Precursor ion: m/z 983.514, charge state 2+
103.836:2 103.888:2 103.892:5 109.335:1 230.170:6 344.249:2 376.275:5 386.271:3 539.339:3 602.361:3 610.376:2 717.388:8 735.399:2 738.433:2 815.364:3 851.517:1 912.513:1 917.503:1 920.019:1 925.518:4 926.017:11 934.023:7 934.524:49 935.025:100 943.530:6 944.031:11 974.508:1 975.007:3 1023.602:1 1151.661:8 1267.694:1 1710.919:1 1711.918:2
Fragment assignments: 230.170 tag ion, 376.275 y1, 386.271 b1, 539.339 y2, 602.361 b3-H3PO4, 610.376 y3, 717.388 b4-H3PO4, 738.433 y4, 815.364 b4, 851.517 y5, 934.524 prec-H3PO4^2+, 935.025 prec-H3PO4^2+ isotope, 974.508 prec-H2O^2+, 975.007 prec-NH3^2+, 1023.602 y7, 1151.661 y9
Candidate: [TMT6plex]-RFS[Phospho]DGAATIQAYK[TMT6plex], probability 99%
PTMs: a TMT 6/10/11-plex tag on the N-terminus, phosphorylation on S3 and a TMT 6/10/11-plex tag on K13 | Matched intensity: 76% | Bonds covered: 8 of 12 | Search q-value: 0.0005 | Neutral mass: 1965.013 Da | Order not fixed by the main ion series: F2-D4, G5-A6, A7-T8

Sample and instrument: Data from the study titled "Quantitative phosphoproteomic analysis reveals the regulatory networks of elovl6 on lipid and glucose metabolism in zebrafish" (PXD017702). The sample was taken from Danio rerio. Recorded for this sample: material: liver; extract: IMAC phosphopeptide enrichment; tmt mix: wild type and elovl6 knockout livers. The protein sample was treated with trypsin for digestion. Mass spectrometer: Q Exactive Plus. Fragmentation method: HCD.